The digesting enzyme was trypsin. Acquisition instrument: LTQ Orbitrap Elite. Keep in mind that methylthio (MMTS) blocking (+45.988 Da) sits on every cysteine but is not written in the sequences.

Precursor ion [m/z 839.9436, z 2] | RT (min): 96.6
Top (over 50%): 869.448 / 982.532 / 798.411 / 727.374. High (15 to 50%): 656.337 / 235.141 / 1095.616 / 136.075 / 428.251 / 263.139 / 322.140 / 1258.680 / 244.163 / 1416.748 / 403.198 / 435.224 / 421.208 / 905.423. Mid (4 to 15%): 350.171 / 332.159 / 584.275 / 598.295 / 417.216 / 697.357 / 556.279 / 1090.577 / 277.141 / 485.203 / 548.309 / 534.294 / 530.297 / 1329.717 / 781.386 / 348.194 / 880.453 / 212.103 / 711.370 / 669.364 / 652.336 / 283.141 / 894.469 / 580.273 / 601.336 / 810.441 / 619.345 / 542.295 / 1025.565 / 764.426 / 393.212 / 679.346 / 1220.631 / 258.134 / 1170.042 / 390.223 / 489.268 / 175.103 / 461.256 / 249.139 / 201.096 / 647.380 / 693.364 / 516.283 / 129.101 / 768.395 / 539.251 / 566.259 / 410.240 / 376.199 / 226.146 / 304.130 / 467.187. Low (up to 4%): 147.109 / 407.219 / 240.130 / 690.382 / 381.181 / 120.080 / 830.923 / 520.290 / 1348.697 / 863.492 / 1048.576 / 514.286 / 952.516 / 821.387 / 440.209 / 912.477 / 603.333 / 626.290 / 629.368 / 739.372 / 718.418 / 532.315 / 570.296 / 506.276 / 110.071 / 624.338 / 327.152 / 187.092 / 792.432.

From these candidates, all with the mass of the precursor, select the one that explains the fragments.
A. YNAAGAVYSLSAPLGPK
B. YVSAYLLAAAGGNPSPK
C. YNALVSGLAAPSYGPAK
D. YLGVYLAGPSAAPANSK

B; YVSAYLLAAAGGNPSPK. b and y ions matched in the spectrum: 1 for A, 22 for B, 1 for C and 3 for D.

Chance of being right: 99%
Annotation:
* 869.448 = y10
* 982.532 = y11
* 798.411 = y9
* 727.374 = y8
* 656.337 = y7
* 235.141 = a2
* 1095.616 = y12
* 136.075 = Y immonium
* 428.251 = y4
* 263.139 = b2
* 322.140 = int SAY
* 1258.680 = y13
* 244.163 = y2
* 1416.748 = y15
* 403.198 = b4-H2O
* 435.224 = y10^2
* 421.208 = b4
* 350.171 = b3
* 332.159 = b3-H2O
* 584.275 = b5
* 697.357 = b6
* 556.279 = a5
* 548.309 = y12^2
* 1329.717 = y14
* 781.386 = y9-NH3
* 348.194 = int AYL
* 212.103 = int NP
* 669.364 = a6
* 810.441 = b7
* 542.295 = y5
* 393.212 = a4
* 679.346 = b6-H2O
* 129.101 = y1-H2O
* 566.259 = b5-H2O
* 410.240 = y4-H2O
* 304.130 = int SAY-H2O
* 1348.697 = b14
* 952.516 = b9
* 792.432 = b7-H2O